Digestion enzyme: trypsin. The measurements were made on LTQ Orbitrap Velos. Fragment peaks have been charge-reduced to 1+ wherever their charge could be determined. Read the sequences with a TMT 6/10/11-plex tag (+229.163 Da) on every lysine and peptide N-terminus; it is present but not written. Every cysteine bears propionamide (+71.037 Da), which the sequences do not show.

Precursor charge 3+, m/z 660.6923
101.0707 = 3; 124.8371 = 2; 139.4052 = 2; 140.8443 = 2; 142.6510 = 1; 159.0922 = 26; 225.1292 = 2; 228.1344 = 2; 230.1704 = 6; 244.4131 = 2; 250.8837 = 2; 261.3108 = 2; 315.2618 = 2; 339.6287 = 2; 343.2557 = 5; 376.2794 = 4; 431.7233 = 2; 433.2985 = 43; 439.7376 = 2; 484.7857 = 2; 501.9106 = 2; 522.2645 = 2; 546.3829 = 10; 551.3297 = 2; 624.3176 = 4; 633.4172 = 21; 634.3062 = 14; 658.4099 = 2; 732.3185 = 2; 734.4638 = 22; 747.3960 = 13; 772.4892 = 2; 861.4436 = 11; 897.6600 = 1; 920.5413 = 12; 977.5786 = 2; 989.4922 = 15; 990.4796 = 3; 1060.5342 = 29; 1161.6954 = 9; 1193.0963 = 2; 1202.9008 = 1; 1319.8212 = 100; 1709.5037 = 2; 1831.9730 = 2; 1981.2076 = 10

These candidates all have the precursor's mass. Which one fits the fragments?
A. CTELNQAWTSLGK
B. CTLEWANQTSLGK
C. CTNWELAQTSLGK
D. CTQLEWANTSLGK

Candidate A.

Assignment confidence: confident
What each peak is: 376.2794 is y1+, 433.2985 is y2+, 546.3829 is y3+, 633.4172 is y4+, 734.4638 is y5+, 920.5413 is y6+, 634.3062 is b3+, 747.3960 is b4+, 861.4436 is b5+, 989.4922 is b6+, 1060.5342 is b7+, 228.1344 is int. LN, 101.0707 is imm. Q, 159.0922 is imm. W, 230.1704 is tag ion